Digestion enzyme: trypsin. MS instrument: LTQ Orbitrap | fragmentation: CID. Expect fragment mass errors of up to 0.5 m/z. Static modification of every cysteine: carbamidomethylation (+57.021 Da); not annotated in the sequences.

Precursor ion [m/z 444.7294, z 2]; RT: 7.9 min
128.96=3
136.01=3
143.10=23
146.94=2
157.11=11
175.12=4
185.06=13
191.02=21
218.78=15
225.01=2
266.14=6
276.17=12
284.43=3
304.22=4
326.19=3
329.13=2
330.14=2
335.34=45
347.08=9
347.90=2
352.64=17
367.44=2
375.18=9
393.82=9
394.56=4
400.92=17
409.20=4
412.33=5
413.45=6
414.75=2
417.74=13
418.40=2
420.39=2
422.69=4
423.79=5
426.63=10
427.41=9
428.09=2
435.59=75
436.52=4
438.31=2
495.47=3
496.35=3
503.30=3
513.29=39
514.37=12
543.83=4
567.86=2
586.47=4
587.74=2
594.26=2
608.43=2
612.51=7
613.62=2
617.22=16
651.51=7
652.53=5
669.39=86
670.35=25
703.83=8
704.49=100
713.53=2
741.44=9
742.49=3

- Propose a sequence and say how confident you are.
  AISNQAER
Est. probability: 0.99

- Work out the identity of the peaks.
  157.11 a2 or y1-H2O | 175.12 y1 | 185.06 b2 | 304.22 y2 | 352.64 y6++ | 375.18 y3 | 435.59 prec-H2O++ | 496.35 b5-H2O | 503.30 y4 | 617.22 y5 | 704.49 y6

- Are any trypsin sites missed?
  Zero missed sites.

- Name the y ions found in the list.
  y1, y2, y3, y4, y5 and y6.

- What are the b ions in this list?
  b2.

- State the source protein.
  AAA family ATPase (LNN31_04015, A0ABY6HJJ6, Acetobacterium wieringae), residues 300 to 307 (other genes whose proteins hold it: 2).